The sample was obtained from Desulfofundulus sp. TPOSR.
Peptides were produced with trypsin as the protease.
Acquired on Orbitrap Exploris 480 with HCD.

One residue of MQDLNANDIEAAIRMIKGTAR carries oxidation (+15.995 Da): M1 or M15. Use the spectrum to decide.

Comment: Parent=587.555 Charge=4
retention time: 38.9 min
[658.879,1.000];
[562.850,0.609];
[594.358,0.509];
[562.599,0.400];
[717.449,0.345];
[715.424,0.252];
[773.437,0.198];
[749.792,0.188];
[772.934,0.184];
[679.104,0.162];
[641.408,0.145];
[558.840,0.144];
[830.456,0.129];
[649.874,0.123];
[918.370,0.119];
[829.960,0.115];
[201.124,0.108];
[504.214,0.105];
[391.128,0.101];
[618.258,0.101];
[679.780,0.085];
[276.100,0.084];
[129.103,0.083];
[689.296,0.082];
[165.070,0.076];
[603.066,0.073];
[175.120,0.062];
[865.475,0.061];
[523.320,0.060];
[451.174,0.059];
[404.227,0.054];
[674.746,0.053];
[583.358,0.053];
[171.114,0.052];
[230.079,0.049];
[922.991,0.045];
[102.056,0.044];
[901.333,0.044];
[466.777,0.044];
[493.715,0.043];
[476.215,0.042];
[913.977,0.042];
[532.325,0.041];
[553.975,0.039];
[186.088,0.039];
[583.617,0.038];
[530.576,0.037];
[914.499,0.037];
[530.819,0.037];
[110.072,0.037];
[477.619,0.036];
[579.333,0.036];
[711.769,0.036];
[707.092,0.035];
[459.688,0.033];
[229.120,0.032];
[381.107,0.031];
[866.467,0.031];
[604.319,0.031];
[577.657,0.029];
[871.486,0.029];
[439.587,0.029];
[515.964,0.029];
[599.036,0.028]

The ions y11++ at 594.358, y12++ at 658.879 and y13++ at 715.424 fit M1 and not M15. The answer is M1, corresponding to M(+15.99)QDLNANDIEAAIRMIKGTAR.

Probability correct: 99%
Labelled peaks:
102.06,immonium E
175.12,y1
186.09,internal-NA
201.12,internal-DL-CO
229.12,internal-DL
230.08,internal-ND
276.10,b2
391.13,b3
404.23,y4
439.59,y12+++
466.78,y8++
504.21,b4
523.32,y9++
532.33,y5
558.84,y10++
594.36,y11++
618.26,b5
649.87,y12-H2O++
658.88,y12++
689.30,b6
715.42,y13++
772.93,y14++
773.44,y14++ 13C
829.96,y15++
830.46,y15++ 13C
865.48,y16++
901.33,b8-NH3
913.98,y17-NH3++
918.37,b8